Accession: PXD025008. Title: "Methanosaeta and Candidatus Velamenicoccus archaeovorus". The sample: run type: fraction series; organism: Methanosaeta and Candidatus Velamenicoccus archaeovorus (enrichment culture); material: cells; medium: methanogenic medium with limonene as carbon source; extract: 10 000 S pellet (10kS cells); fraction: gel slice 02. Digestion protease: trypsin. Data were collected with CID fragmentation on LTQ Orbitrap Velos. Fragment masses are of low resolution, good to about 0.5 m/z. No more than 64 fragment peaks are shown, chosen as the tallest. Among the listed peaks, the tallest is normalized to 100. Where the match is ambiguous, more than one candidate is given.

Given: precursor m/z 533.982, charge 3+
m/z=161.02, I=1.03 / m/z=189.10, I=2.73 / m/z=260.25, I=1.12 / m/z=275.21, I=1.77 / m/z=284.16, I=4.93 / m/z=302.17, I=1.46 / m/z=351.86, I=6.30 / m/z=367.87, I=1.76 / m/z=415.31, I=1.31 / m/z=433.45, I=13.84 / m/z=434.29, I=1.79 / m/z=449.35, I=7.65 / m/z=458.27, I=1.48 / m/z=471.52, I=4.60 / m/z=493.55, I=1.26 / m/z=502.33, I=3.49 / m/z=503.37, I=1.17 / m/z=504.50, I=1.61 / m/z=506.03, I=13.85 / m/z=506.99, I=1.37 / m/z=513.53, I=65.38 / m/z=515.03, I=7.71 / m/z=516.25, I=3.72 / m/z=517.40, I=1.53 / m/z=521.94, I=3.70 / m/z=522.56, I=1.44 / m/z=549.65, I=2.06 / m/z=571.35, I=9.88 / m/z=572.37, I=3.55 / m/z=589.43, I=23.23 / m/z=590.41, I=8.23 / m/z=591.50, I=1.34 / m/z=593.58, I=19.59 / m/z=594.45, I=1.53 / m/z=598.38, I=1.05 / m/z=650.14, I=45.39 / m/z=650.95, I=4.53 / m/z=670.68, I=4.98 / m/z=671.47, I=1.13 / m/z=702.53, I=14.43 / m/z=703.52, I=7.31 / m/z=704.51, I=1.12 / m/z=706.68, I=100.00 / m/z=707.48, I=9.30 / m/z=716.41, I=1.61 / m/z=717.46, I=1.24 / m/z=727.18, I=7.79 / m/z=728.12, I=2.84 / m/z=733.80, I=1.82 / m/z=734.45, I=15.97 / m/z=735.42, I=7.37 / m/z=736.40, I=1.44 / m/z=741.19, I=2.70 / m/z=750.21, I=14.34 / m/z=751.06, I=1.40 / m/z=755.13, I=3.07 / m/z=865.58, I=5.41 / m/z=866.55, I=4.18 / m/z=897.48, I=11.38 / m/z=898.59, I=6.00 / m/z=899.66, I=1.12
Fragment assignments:
- y11++, 593.58
- y12++ +I, 650.14
- y13++ +L, 706.68
- y13+++, 471.52
- y14++ +S, 750.21
- b2 +TS, 189.10
- b3-H2O, 284.16
Call: TSLIEAIAALVQDKK (confidence 99%)
Chemical formula: C71H126N18O23
Cleavages seen: 4 of 14
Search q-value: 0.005